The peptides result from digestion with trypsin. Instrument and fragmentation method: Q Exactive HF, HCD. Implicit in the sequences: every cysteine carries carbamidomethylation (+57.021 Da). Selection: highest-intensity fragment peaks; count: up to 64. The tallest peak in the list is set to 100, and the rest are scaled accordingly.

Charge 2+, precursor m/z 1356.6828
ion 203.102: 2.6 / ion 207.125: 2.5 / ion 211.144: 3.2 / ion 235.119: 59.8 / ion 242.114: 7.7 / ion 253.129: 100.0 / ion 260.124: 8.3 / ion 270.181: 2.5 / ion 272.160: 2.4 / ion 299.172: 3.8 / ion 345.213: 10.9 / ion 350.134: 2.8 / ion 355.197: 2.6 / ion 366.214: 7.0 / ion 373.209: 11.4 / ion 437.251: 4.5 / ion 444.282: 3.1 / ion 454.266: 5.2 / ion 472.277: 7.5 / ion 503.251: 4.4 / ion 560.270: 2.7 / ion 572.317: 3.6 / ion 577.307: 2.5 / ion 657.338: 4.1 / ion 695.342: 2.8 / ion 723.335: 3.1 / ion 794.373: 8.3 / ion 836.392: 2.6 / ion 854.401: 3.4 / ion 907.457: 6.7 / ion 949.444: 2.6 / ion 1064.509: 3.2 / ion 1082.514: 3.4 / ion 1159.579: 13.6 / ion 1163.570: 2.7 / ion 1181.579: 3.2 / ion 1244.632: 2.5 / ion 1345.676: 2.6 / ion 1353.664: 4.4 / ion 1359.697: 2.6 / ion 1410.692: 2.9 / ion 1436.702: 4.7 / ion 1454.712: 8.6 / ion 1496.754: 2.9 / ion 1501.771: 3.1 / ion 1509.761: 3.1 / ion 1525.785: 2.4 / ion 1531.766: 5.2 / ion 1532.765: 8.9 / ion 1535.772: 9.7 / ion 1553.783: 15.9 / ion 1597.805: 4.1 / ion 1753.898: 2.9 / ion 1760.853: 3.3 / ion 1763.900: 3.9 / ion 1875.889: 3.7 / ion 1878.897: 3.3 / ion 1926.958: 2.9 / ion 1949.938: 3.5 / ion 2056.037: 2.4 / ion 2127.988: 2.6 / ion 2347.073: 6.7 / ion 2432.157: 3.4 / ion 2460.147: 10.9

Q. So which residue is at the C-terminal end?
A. Histidine, H.

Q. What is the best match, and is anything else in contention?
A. TTGIVLDSGDGVTHTVPIYEGYALPH 99%

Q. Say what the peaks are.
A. 203.10 [b2] | 211.14 [PI internal] | 235.12 [y2-H2O] | 242.11 [b3-H2O] | 253.13 [y2] | 260.12 [b3] | 270.18 [GIV internal] | 272.16 [TGI internal] | 345.21 [a4] | 350.13 [YEG internal] | 355.20 [b4-H2O] | 366.21 [y3] | 373.21 [b4] | 437.25 [y4] | 444.28 [a5] | 454.27 [b5-H2O] | 472.28 [b5] | 503.25 [PIYE internal] | 560.27 [PIYEG internal] | 657.34 [y6] | 723.34 [PIYEGY internal] | 949.44 [y8] | 1064.51 [y20^2+] | 1159.58 [y10] | 1353.66 [b14] | 1359.70 [y12] | 1436.70 [b15-H2O] | 1454.71 [b15] | 1496.75 [y13] | 1525.79 [a16] | 1535.77 [b16-H2O] | 1553.78 [b16] | 1597.81 [y14] | 1753.90 [y16] | 2056.04 [b20] | 2127.99 [y20]

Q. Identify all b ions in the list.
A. b2, b3, b4, b5, b14, b15, b16 and b20.

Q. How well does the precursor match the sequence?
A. The m/z calculates to 1356.6794, so the error is +2.5 ppm.